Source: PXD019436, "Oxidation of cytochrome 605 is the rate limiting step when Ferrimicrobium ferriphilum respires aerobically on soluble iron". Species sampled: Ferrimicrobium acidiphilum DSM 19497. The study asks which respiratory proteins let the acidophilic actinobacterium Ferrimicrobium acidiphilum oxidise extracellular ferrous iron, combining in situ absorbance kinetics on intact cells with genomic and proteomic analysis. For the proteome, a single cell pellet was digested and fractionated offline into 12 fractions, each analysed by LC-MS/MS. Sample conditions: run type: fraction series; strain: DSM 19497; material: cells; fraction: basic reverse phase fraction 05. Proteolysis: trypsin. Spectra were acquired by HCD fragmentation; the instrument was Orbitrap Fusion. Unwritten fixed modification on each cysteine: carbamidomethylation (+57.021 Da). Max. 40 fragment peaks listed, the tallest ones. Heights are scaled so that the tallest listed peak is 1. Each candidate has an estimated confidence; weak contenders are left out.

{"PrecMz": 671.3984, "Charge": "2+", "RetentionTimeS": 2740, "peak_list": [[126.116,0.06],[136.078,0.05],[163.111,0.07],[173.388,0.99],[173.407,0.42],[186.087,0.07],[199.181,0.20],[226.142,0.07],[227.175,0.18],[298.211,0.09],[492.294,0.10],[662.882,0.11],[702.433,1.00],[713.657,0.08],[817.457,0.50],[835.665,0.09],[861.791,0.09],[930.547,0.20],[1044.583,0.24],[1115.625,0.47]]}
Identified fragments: 492.294 (y(4)), 702.433 (y(6)), 817.457 (y(7)), 930.547 (y(8)), 1044.583 (y(9)), 1115.625 (y(10)), 227.175 (b(2)), 298.211 (b(3)), 199.181 (a(2)), 662.882 (precursor-NH3++), 186.087 (int(AN))
Peptide candidates:
1) LLANLDPLFGRL (0.99)
Share of listed intensity explained: 62%
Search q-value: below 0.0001
Species: Ferrimicrobium acidiphilum
Precursor neutral mass: 1340.782 Da
Cleavage: one end was not made by the enzyme
Residues the ladder does not order: P7-L8, F9-L12